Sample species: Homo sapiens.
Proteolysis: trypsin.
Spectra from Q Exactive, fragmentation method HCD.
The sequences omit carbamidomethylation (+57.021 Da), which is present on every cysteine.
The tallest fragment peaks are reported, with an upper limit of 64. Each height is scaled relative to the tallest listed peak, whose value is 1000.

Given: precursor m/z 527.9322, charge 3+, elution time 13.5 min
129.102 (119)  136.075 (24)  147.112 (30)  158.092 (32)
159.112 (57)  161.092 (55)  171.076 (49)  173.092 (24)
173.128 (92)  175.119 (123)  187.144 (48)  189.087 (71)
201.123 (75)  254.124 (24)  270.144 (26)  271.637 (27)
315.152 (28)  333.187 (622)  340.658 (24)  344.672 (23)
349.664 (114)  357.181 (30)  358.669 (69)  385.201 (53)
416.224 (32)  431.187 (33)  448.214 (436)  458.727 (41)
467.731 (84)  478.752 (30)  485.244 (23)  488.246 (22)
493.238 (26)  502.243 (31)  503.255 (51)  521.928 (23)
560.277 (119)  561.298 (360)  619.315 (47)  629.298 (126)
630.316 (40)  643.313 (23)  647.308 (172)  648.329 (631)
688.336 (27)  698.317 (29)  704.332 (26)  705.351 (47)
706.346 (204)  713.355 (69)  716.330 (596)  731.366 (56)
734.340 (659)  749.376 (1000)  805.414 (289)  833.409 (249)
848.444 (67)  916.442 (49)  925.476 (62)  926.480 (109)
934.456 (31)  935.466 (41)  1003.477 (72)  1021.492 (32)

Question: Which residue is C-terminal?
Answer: Arginine [R].

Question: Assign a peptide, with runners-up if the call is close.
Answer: SRTASGSSVTSLDGTR (98%)

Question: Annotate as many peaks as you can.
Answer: 175.119 y1; 333.187 y3; 448.214 y4; 561.298 y5; 648.329 y6; 749.376 y7; 848.444 y8; 416.224 b4; 503.255 b5; 560.277 b6; 647.308 b7; 734.340 b8; 833.409 b9; 934.456 b10; 467.731 b10++; 1021.492 b11; 704.332 b15++; 158.092 y1-NH3; 431.187 y4-NH3; 630.316 y6-H2O; 731.366 y7-H2O; 485.244 b5-H2O; 271.637 b6-H2O++; 629.298 b7-H2O; 315.152 b7-H2O++; 716.330 b8-H2O; 358.669 b8-H2O++; 916.442 b10-H2O; 458.727 b10-H2O++; 1003.477 b11-H2O; 502.243 b11-H2O++; 619.315 a7; 706.346 a8; 805.414 a9; 521.928 precursor-H2O+++; 161.092 int TS-CO; 171.076 int TS-H2O; 173.092 int TA; 173.128 int VT-CO; 189.087 int TS; 201.123 int VT

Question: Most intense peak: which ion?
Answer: At m/z 749.376: y7, corresponding to the last 7 residues (TSLDGTR), charge 1+.

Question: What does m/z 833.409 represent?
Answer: The ion observed at m/z 833.409 is b9. It represents the first 9 residues (SRTASGSSV), charge 1+.

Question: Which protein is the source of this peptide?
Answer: Protein NDRG1 (NDRG1, Q92597), residues 326 to 341.

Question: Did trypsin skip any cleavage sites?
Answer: 1 missed, following R2.